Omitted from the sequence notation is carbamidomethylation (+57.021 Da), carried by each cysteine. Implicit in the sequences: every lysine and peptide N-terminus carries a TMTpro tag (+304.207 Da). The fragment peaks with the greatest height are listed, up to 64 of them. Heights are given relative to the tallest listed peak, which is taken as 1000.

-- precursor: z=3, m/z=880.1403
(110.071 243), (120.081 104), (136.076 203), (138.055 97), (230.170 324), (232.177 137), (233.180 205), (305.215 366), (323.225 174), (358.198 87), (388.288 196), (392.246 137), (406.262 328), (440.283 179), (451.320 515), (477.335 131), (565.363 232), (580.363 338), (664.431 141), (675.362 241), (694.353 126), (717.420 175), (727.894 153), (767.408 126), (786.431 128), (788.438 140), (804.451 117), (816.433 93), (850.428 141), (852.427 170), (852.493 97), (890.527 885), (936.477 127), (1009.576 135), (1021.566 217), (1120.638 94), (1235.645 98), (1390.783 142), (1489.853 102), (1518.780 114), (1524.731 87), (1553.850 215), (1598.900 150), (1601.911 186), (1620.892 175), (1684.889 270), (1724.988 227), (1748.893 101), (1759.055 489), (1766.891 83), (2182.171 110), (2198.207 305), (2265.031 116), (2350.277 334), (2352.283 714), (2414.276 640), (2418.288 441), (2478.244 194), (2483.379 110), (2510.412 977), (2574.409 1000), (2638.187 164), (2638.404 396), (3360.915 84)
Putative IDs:
1) SIM(ox)M(ox)DGKDVMPEVNK (prob. 0.99)
Elemental formula: C94[13C]21H195N21[15N]6O35S3
Calculated monoisotopic mass: 2637.3998 Da
Precursor error: -0.3 ppm
Backbone bonds with an ion: 8 of 14
From protein: Glucose-6-phosphate isomerase (Gpi, Q6P6V0)
Location: 110-124
Taxon: Rattus norvegicus
Order taken from the database: I2-D5, G6-D8, P11-E12
Fragment ions: intact tag at 305.215; b1 at 392.246; y1 at 451.320; a2 at 477.335; y2 at 565.363; y3 at 664.431; b5-CH4SO at 850.428; y5 at 890.527; y6 at 1021.566; y7 at 1120.638; b8 at 1518.780; b9-CH4SO at 1553.850; b10-CH4SO at 1684.889; y10 at 1724.988; b10 at 1748.893; prec at 2638.404

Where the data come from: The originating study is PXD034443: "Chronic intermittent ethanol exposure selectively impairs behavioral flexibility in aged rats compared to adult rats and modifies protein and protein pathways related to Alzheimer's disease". organism=Rattus norvegicus. Recorded for this sample: material: hippocampus; time: aged (70 weeks old at start); tmt mix: ethanol gavage and water gavage rats; fraction: 4. Protease for the digest: trypsin. These spectra were measured on Q Exactive HF.